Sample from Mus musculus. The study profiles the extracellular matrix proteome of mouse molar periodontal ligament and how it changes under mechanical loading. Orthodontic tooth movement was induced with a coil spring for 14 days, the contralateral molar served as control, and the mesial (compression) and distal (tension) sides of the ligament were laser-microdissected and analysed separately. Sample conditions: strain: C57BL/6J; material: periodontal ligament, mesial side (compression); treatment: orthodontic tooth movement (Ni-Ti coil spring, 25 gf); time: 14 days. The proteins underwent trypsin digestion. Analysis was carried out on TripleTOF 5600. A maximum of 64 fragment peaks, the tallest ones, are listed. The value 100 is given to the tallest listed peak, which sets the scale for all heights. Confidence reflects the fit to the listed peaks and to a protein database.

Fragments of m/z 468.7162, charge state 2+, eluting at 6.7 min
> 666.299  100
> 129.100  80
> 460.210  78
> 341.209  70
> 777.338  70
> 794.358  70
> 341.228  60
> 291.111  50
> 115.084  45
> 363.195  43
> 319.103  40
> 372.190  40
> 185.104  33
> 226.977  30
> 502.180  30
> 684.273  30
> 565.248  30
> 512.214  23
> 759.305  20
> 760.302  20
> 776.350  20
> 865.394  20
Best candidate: AAQTSDSEK, secure
Modified residues: none
Precursor mass error: -1.9 ppm
Bond coverage: 4 of 8
From protein: Transaldolase (Taldo1, Q93092)
Protein's organism: Mus musculus
Stretches of unproven order: S5-K9
Fragment matches: y5 565.248 | y6 666.299 | y7 794.358 | y8 865.394 | b4 372.190 | y7-18 776.350 | y7-17 777.338 | prec-17(2+) 460.210